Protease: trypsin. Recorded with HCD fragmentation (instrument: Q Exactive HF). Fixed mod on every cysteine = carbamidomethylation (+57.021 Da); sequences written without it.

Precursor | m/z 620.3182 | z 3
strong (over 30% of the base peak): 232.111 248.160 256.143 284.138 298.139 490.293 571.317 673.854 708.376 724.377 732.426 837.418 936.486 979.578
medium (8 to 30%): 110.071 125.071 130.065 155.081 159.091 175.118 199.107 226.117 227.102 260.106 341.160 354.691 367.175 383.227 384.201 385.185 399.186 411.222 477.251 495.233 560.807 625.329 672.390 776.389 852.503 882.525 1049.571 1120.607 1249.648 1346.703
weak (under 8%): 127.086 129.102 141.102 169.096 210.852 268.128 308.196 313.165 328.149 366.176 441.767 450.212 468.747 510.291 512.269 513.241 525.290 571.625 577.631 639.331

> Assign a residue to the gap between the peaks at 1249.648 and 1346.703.
The peaks are 97.055 apart, matching proline (P) with residue mass 97.053.

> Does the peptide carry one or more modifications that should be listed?
No, none to report.

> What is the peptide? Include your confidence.
AGPWTPEAIVEHPEAVR [0.99]

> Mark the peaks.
[(175.118, "y1"), (571.317, "y5"), (708.376, "y6"), (354.691, "y6²⁺"), (837.418, "y7"), (936.486, "y8"), (468.747, "y8²⁺"), (1049.571, "y9"), (525.290, "y9²⁺"), (1120.607, "y10"), (560.807, "y10²⁺"), (1249.648, "y11"), (625.329, "y11²⁺"), (1346.703, "y12"), (673.854, "y12²⁺"), (724.377, "y13²⁺"), (577.631, "y15³⁺"), (226.117, "b3"), (513.241, "b5"), (495.233, "b5-H2O"), (127.086, "int(GP-CO)"), (155.081, "int(GP)"), (199.107, "int(TP)"), (227.102, "int(PE)"), (256.143, "int(PW-CO)"), (284.138, "int(PW)"), (298.139, "int(PEA)"), (328.149, "int(TPE)"), (341.160, "int(GPW)"), (366.176, "int(VEH)"), (367.175, "int(PWT-H2O)"), (385.185, "int(PWT)"), (399.186, "int(TPEA)"), (411.222, "int(PEAI)"), (510.291, "int(PEAIV)"), (639.331, "int(PEAIVE)"), (110.071, "imm(H)"), (159.091, "imm(W)")]